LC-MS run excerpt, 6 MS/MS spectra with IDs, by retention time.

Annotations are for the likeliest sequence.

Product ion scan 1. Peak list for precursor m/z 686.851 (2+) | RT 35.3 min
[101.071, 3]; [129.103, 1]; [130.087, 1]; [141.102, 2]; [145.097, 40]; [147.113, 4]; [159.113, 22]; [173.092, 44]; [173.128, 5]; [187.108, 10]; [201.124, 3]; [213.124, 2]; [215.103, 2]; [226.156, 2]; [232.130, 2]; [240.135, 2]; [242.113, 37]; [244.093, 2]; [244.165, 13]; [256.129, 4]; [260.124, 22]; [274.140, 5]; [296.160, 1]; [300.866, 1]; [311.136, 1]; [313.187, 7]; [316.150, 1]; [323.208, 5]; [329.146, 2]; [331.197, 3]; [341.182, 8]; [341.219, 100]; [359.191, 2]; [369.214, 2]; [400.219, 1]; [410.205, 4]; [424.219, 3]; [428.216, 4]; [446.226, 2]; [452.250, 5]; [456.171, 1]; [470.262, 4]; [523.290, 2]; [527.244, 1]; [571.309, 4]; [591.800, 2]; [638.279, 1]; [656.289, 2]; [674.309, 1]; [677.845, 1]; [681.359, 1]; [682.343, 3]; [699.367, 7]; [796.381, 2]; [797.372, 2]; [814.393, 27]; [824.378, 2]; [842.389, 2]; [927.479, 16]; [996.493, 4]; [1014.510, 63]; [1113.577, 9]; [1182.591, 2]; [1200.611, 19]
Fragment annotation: y1 +K = 147.113, y2 +P = 244.165, y3 +P = 341.219, y4 +E = 470.262, y5 +T = 571.309, y6 +Q = 699.367, y7 +N[Deamidated] = 814.393, y8 +I = 927.479, y9 +S = 1014.510, y10 +V = 1113.577, y11 +S = 1200.611, b2 +TA = 173.092, b3 +S = 260.124, b4 +V = 359.191, b5 +S = 446.226, y1-H2O = 129.103, y1-NH3 = 130.087, y2-H2O = 226.156, y3-H2O = 323.208, y4-H2O = 452.250, y6-H2O = 681.359, y6-NH3 = 682.343, y7-H2O = 796.381, y7-NH3 = 797.372, y9-H2O = 996.493, y11-H2O = 1182.591, y11-H2O^2 = 591.800, b3-H2O = 242.113, b4-H2O = 341.182, b5-H2O = 428.216, a2 = 145.097, a3 = 232.130, a4 = 331.197, precursor-H2O^2 = 677.845, internal SV-CO = 159.113, internal SI-CO = 173.128, internal SV = 187.108, internal SI = 201.124, internal N[Deamidated]Q = 244.093, internal SVS-H2O = 256.129, internal SVS = 274.140, internal SIN[Deamidated] = 316.150, immonium Q = 101.071
Peptide matches:
  TASVSIN[Deamidated]QTEPPK (prob. 99%)
Modifications: deamidation on N7; Monoisotopic mass: 1371.6882 Da; Explained intensity: 92%; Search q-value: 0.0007

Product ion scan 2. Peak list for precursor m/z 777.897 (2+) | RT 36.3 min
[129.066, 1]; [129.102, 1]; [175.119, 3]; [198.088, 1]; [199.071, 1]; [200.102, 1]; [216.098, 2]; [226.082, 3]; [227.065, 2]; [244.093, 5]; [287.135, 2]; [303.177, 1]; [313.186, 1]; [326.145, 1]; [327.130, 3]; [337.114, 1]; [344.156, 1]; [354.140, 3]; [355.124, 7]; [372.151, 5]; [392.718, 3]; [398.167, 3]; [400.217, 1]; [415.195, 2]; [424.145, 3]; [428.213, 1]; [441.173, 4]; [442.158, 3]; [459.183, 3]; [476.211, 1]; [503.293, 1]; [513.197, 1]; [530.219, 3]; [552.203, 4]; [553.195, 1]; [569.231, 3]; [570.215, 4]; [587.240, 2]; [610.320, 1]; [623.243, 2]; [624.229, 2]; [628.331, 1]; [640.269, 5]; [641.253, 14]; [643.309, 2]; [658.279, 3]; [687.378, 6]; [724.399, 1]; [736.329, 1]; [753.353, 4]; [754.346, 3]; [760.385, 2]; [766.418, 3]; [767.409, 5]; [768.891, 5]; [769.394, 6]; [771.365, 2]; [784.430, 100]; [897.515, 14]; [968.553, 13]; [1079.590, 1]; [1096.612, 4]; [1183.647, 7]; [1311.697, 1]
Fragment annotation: y1 +R = 175.119, y2 +Q = 303.177, y4 +SL = 503.293, y6 +PS = 687.378, y7 +P = 784.430, y7^2 = 392.718, y8 +L = 897.515, y9 +A = 968.553, y10 +Q = 1096.612, y11 +S = 1183.647, y12 +Q = 1311.697, b2 +QN[Deamidated] = 244.093, b3 +Q = 372.151, b4 +S = 459.183, b5 +Q = 587.240, b6 +A = 658.279, b7 +L = 771.365, y7-H2O = 766.418, y7-NH3 = 767.409, y10-NH3 = 1079.590, b2-H2O = 226.082, b2-NH3 = 227.065, b3-H2O = 354.140, b3-NH3 = 355.124, b4-H2O = 441.173, b4-NH3 = 442.158, b5-H2O = 569.231, b5-NH3 = 570.215, b6-H2O = 640.269, b6-NH3 = 641.253, b7-H2O = 753.353, a2 = 216.098, a3 = 344.156, precursor-H2O^2 = 768.891, internal QA = 200.102, internal SQA = 287.135, internal QAL = 313.186, internal SQAL = 400.217, internal QSQA = 415.195, internal PPSSLQ = 610.320, precursor-H2O^2+i = 769.394
Peptide matches:
  QN[Deamidated]QSQALPPSSLQR (prob. 99%)
Modifications: deamidation on N2; Monoisotopic mass: 1553.7798 Da; Explained intensity: 86%; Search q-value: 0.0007

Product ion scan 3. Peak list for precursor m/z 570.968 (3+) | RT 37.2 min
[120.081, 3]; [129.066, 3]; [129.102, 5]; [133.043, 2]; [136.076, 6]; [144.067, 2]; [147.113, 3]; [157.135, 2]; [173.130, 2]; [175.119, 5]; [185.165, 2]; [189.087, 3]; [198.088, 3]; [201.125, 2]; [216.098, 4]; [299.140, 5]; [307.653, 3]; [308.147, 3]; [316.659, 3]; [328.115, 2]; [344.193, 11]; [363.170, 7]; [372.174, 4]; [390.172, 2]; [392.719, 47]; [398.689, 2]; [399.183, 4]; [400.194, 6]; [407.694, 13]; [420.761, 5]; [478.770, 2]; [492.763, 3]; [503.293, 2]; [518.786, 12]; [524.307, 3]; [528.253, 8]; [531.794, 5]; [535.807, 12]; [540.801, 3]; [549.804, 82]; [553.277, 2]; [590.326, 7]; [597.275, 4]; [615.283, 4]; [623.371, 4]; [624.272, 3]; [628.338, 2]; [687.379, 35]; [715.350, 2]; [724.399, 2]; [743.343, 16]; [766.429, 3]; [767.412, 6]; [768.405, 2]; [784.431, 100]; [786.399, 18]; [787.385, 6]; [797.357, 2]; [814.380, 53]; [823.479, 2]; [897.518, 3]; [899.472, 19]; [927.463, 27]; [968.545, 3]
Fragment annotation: y1 +R = 175.119, y4 +SLQ = 503.293, y5 +S = 590.326, y6 +P = 687.379, y6^2 = 344.193, y7 +P = 784.431, y7^2 = 392.719, y8 +L = 897.518, y9 +A = 968.545, b3 +RQN[Deamidated] = 400.194, b4 +Q = 528.253, b5 +S = 615.283, b5^2 = 308.147, b6 +Q = 743.343, b6^2 = 372.174, b7 +A = 814.380, b7^2 = 407.694, b8 +L = 927.463, b5-H2O = 597.275, b5-H2O^2 = 299.140, b6-H2O^2 = 363.170, b7-NH3 = 797.357, b7-H2O^2 = 398.689, b7-NH3^2 = 399.183, a6 = 715.350, a8 = 899.472, internal SL-CO = 173.130, internal QS-H2O = 198.088, internal SL = 201.125, internal QS = 216.098
Peptide matches:
  RQN[Deamidated]QSQALPPSSLQR (prob. 95%)
Modifications: deamidation on N3; Monoisotopic mass: 1709.8809 Da; Explained intensity: 65%; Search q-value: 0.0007

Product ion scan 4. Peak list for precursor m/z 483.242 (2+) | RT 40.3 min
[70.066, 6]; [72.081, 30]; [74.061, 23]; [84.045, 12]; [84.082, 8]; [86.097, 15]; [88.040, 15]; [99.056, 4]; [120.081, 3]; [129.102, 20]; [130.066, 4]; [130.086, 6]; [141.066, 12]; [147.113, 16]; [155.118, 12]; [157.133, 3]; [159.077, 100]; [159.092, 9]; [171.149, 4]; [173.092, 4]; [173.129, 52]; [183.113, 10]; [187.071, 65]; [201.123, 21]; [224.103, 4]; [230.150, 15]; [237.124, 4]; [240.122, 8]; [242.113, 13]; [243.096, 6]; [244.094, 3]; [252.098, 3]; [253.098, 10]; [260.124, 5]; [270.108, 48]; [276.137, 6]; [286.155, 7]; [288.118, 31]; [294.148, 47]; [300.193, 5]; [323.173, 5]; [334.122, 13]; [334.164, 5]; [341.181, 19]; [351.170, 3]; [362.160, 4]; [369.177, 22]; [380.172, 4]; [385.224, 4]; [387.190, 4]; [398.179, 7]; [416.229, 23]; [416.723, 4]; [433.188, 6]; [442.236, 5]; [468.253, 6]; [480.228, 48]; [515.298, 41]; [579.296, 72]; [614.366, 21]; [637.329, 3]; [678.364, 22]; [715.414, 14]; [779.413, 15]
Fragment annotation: y1 +K = 147.113, y2 +M[Oxidation] = 294.148, y3 +W = 480.228, y4 +V = 579.296, y5 +V = 678.364, y6 +T = 779.413, b2 +N[Deamidated]A = 187.071, b3 +T = 288.118, b4 +V = 387.190, y1-H2O = 129.102, y1-NH3 = 130.086, y2-CH4SO = 230.150, y2-H2O = 276.137, y3-CH4SO = 416.229, y4-CH4SO = 515.298, y5-CH4SO = 614.366, y6-CH4SO = 715.414, y7-H2O^2 = 416.723, b3-H2O = 270.108, b4-H2O = 369.177, a1 = 88.040, a2 = 159.077, a3 = 260.124, internal AT = 173.092, internal TV-CO = 173.129, internal TV-H2O = 183.113, internal TV = 201.123, internal VW = 286.155, internal TVV = 300.193, internal WM[Oxidation] = 334.122, internal VVW = 385.224, internal VWM[Oxidation] = 433.188, immonium V = 72.081, immonium T = 74.061, immonium K-NH3 = 84.082, immonium W = 159.092
Peptide matches:
  N[Deamidated]ATVVWM[Oxidation]K (prob. 99%)
Modifications: deamidation on N1 and oxidation on M7; Monoisotopic mass: 964.4688 Da; Explained intensity: 82%; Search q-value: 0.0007

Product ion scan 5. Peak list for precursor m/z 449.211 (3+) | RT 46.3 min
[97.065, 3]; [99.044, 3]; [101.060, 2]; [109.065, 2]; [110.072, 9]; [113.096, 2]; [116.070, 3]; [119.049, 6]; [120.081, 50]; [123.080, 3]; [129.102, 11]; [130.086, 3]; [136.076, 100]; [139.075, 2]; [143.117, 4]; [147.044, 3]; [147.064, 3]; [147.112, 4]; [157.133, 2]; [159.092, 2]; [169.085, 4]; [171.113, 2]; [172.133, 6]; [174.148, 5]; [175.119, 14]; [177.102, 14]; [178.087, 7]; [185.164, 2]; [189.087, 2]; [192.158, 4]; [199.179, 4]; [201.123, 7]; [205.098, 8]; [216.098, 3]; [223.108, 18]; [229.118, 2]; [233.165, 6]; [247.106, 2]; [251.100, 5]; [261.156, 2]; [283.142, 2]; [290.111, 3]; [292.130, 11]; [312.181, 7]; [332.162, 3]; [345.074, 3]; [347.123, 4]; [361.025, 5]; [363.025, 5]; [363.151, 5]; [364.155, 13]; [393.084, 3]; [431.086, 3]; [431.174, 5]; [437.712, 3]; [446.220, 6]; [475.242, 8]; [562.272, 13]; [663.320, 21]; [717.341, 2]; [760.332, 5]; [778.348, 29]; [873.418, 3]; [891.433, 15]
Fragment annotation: y1 +R = 175.119, y2 +H = 312.181, y3 +Y = 475.242, y4 +S = 562.272, y5 +T = 663.320, y5^2 = 332.162, y6 +N[Deamidated] = 778.348, y7 +L = 891.433, y7^2 = 446.220, b2 +YS = 251.100, y6-H2O = 760.332, y7-H2O = 873.418, y7-NH3^2 = 437.712, b3-H2O = 290.111, a2 = 223.108, internal GF-CO = 177.102, internal TS = 189.087, internal LN[Deamidated]-CO = 201.123, internal GF = 205.098, internal LN[Deamidated] = 229.118, internal SGF = 292.130, immonium H = 110.072, immonium F = 120.081, immonium Y = 136.076
Peptide matches:
  YSGFLN[Deamidated]TSYHR (prob. 99%)
Modifications: deamidation on N6; Monoisotopic mass: 1344.6099 Da; Explained intensity: 70%; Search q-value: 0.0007; From protein: Lysosomal acid phosphatase (Acp2, G3GYK2); Organism: Cricetulus griseus

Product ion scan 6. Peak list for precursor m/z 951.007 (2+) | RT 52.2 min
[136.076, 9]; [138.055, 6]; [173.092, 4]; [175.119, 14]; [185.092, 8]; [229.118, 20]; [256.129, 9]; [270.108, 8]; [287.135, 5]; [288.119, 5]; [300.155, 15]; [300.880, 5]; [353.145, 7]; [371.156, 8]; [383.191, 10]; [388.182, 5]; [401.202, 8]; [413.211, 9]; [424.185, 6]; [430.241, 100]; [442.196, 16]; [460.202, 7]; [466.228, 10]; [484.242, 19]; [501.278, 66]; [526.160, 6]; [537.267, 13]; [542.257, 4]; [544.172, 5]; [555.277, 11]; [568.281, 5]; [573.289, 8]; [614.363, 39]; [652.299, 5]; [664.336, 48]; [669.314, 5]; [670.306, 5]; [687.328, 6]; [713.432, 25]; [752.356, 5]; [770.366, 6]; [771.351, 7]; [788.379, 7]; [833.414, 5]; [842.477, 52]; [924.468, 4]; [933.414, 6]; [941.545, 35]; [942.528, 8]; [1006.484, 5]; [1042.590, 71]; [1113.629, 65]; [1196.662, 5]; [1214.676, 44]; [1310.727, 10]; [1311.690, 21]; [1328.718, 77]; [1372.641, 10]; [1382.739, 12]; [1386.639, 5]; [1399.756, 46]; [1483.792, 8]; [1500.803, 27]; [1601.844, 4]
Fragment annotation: y1 +R = 175.119, y4 +PSA = 430.241, y5 +A = 501.278, y6 +L = 614.363, y7 +V = 713.432, y8 +E = 842.477, y9 +V = 941.545, y10 +T = 1042.590, y11 +A = 1113.629, y12 +T = 1214.676, y13 +N = 1328.718, y14 +A = 1399.756, y15 +T = 1500.803, y16 +T = 1601.844, b2 +LN[Deamidated] = 229.118, b3 +A = 300.155, b4 +T = 401.202, b6 +TA = 573.289, b7 +N = 687.328, b8 +T = 788.379, y4-NH3 = 413.211, y12-H2O = 1196.662, y13-NH3 = 1311.690, b4-H2O = 383.191, b5-H2O = 484.242, b6-H2O = 555.277, b7-H2O = 669.314, b7-NH3 = 670.306, b8-H2O = 770.366, b8-NH3 = 771.351, internal AT = 173.092, internal PS = 185.092, internal APS = 256.129, internal N[Deamidated]AT-H2O = 270.108, internal TAN = 287.135, internal N[Deamidated]AT = 288.119, internal TTAN = 388.182
Peptide matches:
  LN[Deamidated]ATTANTATVEVLAPSAR (prob. 98%)
Modifications: deamidation on N2; Monoisotopic mass: 1899.9902 Da; Explained intensity: 79%; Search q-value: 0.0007

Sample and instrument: The analysed material came from Cricetulus griseus. Conditions of this sample: strain: CHO cells; material: cells; extract: cell surface capture N-glycopeptides (biotin hydrazide, streptavidin, PNGaseF release). The digest was prepared with trypsin. Acquisition was done on Q Exactive HF-X.